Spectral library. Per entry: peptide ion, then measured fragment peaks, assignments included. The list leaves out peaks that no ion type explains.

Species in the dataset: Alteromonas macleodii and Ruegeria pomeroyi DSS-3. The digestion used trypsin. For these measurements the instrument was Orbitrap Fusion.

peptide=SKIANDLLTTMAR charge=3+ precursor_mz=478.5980
(157.133 6) [internal IA-CO]
(158.092 8) [y1-NH3+]
(175.119 27) [y1+]
(185.092 4) [internal TT-H2O]
(185.128 7) [internal IA]
(187.144 4) [internal LT-CO]
(198.123 3) [b2-H2O+]
(203.102 6) [internal TT]
(215.138 3) [internal LT]
(216.134 16) [b2+]
(229.131 9) [y2-NH3+]
(230.077 5) [internal ND]
(246.156 11) [y2+]
(301.114 9) [internal AND]
(311.208 8) [b3-H2O+]
(315.166 7) [b6++]
(329.218 9) [b3+]
(343.161 4) [internal NDL]
(360.168 7) [y3-NH3+]
(377.196 24) [y3+]
(414.198 13) [internal IAND]
(497.272 4) [b5-NH3+]
(514.298 4) [b5+]
(561.281 5) [y5-H2O+]
(562.271 3) [y5-NH3+]
(579.291 100) [y5+]
(611.313 5) [b6-H2O+]
(612.300 10) [b6-NH3+]
(629.324 44) [b6+]
(674.365 15) [y6-H2O+]
(692.375 38) [y6+]
(714.416 3) [a7+]
(725.384 7) [b7-NH3+]
(742.409 19) [b7+]
(787.452 4) [y7-H2O+]
Reliability: 0.99